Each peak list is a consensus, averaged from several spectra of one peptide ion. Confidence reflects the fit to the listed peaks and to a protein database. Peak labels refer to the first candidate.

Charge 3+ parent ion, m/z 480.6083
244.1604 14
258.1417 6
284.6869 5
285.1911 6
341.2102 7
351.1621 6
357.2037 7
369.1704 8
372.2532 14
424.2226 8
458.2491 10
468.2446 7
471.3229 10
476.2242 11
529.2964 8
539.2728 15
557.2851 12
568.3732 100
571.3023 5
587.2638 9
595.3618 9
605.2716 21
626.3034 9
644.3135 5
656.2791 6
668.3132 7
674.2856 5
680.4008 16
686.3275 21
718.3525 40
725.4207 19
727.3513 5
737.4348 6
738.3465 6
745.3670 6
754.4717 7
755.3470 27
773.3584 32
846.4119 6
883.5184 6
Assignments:
y2 244.1604
y3 372.2532
y4 471.3229
y5 568.3732
y5++ 284.6869
y7 754.4717
y8 883.5184
b2 258.1417
b5 557.2851
b6 686.3275
b7 773.3584
b3-H2O 369.1704
b4-H2O 468.2446
b5-H2O 539.2728
b6-H2O 668.3132
b7-H2O 755.3470
a5 529.2964
a7 745.3670
internal KEV 357.2037
Putative peptide: EKEVAESVPVKPK [secure, 99%]
Mods: none | Intensity explained: 59% | Cleavages seen: 8 of 12

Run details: Origin (species): Zea mays. Fragmentation: CID.